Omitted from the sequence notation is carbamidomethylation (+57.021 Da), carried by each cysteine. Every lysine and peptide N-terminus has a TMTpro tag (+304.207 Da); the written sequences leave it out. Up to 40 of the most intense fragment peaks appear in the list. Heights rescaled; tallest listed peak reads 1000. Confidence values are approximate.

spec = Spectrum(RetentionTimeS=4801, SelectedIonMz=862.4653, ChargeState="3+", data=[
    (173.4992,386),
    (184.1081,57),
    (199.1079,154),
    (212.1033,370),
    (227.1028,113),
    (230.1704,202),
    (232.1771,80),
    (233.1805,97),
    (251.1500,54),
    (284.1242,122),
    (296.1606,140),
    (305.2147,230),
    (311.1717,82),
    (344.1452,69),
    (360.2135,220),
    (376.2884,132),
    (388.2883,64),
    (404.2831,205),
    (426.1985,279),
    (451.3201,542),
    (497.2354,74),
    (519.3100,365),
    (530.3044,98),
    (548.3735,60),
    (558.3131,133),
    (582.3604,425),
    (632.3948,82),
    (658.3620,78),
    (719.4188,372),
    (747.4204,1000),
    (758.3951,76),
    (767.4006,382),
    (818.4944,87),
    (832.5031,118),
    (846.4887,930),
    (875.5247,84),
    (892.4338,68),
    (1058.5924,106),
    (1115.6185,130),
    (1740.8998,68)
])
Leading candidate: VDIDVPNVDAQGPELHMK (near certain)
PTMs: only the fixed ones; Calculated monoisotopic mass: 2584.3816 Da; Error: -2.9 ppm; Explained intensity: 77%; Cleavages seen: 11 of 17; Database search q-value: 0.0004; Protein's organism: Rattus norvegicus; Residues whose order the peaks leave open: P6-Q11, P13-E14
Fragment annotation:
184.1081: PN-CO internal
199.1079: PE-CO internal
212.1033: PN internal
227.1028: PE internal
251.1500: LH internal
284.1242: GPE internal
305.2147: intact tag
311.1717: VPN internal
344.1452: DID internal
360.2135: y3^2+
376.2884: a1
404.2831: b1
426.1985: DVPN internal
451.3201: y1
497.2354: PNVDA internal
519.3100: b2
558.3131: y7^2+
582.3604: y2
632.3948: b3
719.4188: y3
747.4204: b4
818.4944: a5
832.5031: y4
846.4887: b5
1058.5924: y6
1115.6185: y7

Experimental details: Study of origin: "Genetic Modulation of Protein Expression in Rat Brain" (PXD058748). Species: Rattus norvegicus. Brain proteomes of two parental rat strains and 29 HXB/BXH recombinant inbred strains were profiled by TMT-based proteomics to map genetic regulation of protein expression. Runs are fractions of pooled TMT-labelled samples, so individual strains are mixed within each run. Conditions of this sample: material: whole brain. Proteolytic enzyme: trypsin. MS/MS on Orbitrap Fusion, fragmentation by HCD.